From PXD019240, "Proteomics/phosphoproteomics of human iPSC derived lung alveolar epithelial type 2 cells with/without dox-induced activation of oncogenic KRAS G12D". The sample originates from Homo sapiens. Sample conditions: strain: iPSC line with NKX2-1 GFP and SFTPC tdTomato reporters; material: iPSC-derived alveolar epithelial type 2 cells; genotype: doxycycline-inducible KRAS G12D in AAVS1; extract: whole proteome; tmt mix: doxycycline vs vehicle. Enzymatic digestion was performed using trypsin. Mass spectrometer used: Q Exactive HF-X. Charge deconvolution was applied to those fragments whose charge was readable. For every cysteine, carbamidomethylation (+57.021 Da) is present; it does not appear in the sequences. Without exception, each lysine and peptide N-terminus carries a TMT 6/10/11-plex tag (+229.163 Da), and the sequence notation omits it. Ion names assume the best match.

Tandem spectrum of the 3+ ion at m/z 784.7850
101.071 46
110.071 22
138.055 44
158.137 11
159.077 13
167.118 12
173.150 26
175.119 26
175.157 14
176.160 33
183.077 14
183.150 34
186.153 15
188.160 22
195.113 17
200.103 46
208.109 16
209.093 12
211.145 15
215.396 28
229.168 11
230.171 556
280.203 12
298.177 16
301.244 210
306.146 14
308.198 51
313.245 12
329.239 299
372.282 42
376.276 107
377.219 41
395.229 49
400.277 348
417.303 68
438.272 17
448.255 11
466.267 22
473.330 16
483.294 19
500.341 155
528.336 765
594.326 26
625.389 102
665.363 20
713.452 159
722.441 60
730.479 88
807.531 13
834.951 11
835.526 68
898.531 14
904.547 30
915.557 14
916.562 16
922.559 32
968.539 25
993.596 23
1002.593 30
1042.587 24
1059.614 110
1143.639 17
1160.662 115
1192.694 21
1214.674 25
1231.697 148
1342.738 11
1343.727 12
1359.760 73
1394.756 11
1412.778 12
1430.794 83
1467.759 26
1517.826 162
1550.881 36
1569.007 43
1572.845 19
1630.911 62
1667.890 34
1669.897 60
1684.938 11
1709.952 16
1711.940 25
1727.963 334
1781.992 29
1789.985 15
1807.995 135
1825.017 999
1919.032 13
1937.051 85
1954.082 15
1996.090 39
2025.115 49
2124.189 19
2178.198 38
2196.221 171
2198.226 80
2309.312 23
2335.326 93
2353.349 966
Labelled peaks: 1825.02 y16; 528.34 b3; 230.17 intact tag; 400.28 b2; 1727.96 y15; 329.24 b1; 301.24 a1; 1517.83 y13; 713.45 y4-NH3; 500.34 a3; 1231.70 y10; 1808.00 y16-NH3; 1160.66 y9; 1059.61 y8; 376.28 y1; 625.39 b4; 730.48 y4; 1430.79 y12; 1359.76 y11; 835.53 b6; 1630.91 y14; 722.44 b5; 308.20 PPL internal; 395.23 PPLS internal; 200.10 AQ internal; 101.07 Q immonium; 372.28 a2; 183.15 PL-CO internal; 922.56 b7; 1002.59 y7; 904.55 b7-H2O; 594.33 PPLSAQ internal; 1214.67 y10-NH3; 1042.59 y8-NH3; 993.60 b8; 466.27 PPLSA internal; 1192.69 b10; 195.11 PP internal; 1143.64 y9-NH3; 298.18 PLS internal; 1709.95 y15-H2O; 211.15 PL internal; 915.56 y6; 898.53 y6-NH3; 159.08 SA internal; 807.53 a6; 1412.78 y12-H2O; 167.12 PP-CO internal; 1342.74 y11-NH3
Top candidate: VAQPPLSAQATGSGQPTRK [almost certain]
Modified residues: only the fixed ones
Formula: C96[13C]8H176N28[15N]2O31
Monoisotopic mass: 2351.3327 Da
Mass error: +0.2 ppm
Matched intensity: 70%
Cleavages seen: 15 of 18
Protein match: E3 ubiquitin-protein ligase ZNF598 (ZNF598, Q86UK7)
Order not shown by the fragments: G14-Q15, P16-R18